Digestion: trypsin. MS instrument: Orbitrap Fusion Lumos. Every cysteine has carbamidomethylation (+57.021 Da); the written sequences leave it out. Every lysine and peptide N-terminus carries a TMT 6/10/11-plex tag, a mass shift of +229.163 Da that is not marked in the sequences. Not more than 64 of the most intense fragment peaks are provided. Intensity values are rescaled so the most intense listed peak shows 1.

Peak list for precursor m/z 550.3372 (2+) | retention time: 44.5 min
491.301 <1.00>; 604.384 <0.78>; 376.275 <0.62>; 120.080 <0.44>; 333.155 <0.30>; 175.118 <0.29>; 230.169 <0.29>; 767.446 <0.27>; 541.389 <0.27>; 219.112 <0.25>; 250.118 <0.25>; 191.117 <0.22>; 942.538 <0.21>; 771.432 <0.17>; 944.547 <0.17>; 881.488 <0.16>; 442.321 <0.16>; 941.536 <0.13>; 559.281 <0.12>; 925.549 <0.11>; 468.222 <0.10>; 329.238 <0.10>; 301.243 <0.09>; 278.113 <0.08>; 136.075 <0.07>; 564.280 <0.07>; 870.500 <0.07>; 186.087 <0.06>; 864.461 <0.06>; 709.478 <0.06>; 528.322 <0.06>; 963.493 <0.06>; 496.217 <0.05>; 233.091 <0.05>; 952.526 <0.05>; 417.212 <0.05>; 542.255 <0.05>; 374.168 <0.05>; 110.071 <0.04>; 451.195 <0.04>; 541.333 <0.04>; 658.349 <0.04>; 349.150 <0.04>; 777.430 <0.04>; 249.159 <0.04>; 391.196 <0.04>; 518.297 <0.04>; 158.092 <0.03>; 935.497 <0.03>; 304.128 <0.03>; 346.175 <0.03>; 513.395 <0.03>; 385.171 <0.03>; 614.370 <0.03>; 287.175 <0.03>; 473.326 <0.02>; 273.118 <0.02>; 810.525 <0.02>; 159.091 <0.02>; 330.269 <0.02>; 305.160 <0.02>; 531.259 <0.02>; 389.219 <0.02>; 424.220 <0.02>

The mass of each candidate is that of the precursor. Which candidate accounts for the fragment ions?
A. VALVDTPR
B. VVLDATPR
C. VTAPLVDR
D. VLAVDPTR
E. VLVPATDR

The answer is E, VLVPATDR. Matched fragment ions of the b and y series: 4 for A, 6 for B, 6 for C, 6 for D and 11 for E.

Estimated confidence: 99%
Identified fragments: 175.118 [y1], 391.196 [y3], 559.281 [y5], 658.349 [y6], 771.432 [y7], 329.238 [b1], 442.321 [b2], 541.389 [b3], 709.478 [b5], 810.525 [b6], 925.549 [b7], 158.092 [y1-NH3], 273.118 [y2-NH3], 374.168 [y3-NH3], 542.255 [y5-NH3], 301.243 [a1], 513.395 [a3], 541.333 [precursor-H2O(2+)], 385.171 [internal PATD], 230.169 [intact tag]